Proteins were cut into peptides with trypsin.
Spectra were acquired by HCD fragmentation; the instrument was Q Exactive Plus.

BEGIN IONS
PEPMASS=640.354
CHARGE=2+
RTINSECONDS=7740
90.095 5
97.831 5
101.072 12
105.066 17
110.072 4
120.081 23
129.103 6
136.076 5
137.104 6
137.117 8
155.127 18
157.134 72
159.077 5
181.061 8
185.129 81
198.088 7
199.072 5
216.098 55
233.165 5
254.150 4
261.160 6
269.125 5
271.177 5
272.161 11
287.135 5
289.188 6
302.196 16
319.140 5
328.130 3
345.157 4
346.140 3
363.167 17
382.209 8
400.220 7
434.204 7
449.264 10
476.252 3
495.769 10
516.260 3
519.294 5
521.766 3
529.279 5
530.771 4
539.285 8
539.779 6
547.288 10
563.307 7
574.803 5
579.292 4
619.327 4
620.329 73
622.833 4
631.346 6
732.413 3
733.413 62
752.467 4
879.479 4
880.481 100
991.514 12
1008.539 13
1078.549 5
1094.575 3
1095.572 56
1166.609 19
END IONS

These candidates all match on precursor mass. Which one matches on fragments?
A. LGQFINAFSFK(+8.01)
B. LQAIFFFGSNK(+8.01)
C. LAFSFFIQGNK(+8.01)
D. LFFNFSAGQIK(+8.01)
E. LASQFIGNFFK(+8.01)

E, that is, LASQFIGNFFK(+8.01). Looking at matched b and y ions, we get 3 for A, 2 for B, 4 for C, 3 for D and 14 for E.

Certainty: 99%
Peaks accounted for:
y1+	155.13
y2+	302.20
y3+	449.26
y4+	563.31
y5+	620.33
y6+	733.41
y7+	880.48
y8+	1008.54
y9+	1095.57
y10+	1166.61
b2+	185.13
b3+	272.16
b4+	400.22
b5+	547.29
y1-H2O+	137.12
y8-NH3+	991.51
y9-NH3+	1078.55
y9-H2O++	539.29
y9-NH3++	539.78
y10-H2O++	574.80
b3-H2O+	254.15
b4-H2O+	382.21
b5-H2O+	529.28
a2+	157.13
a5+	519.29
precursor-H2O++	631.35
int(AS)	159.08
int(SQ-H2O)	198.09
int(SQ)	216.10
int(FI-CO)	233.17
int(FI)	261.16
int(ASQ-H2O)	269.13
int(ASQ)	287.14
int(GNF)	319.14
int(SQF-H2O)	345.16
int(SQF)	363.17
int(ASQF)	434.20
int(SQFI)	476.25
imm(Q)	101.07
imm(F)	120.08